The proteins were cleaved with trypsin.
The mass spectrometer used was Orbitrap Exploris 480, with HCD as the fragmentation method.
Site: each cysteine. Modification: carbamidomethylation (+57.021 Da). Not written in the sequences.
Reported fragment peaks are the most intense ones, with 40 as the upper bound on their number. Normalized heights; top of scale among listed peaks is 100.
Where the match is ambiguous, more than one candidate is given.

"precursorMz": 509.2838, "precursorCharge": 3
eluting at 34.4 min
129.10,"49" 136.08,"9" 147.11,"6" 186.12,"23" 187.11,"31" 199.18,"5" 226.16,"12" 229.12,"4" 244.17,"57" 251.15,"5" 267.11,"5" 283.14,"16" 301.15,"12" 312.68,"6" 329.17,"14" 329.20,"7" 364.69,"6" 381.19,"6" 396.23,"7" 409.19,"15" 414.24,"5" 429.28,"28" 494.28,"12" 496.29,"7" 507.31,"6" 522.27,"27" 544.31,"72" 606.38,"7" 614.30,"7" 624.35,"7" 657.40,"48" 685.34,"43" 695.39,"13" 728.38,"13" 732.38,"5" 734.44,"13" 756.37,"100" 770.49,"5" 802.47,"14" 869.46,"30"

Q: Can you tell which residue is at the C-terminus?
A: Lysine [K].

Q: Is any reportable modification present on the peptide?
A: None.

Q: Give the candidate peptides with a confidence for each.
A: AAEHLYAIIDGKPK
Estimated probability: 99%
Could also be: n/a

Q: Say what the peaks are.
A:
- 129.10: y1-H2O
- 136.08: imm. Y
- 147.11: y1
- 186.12: internal-GK
- 226.16: y2-H2O
- 229.12: internal-ID
- 244.17: y2
- 251.15: internal-HL
- 267.11: internal-EH
- 301.15: internal-DGK
- 329.20: y6²⁺
- 381.19: a4
- 409.19: b4
- 429.28: y4
- 494.28: a5
- 522.27: b5
- 544.31: y5
- 657.40: y6
- 685.34: b6
- 728.38: a7
- 756.37: b7
- 770.49: y7
- 869.46: b8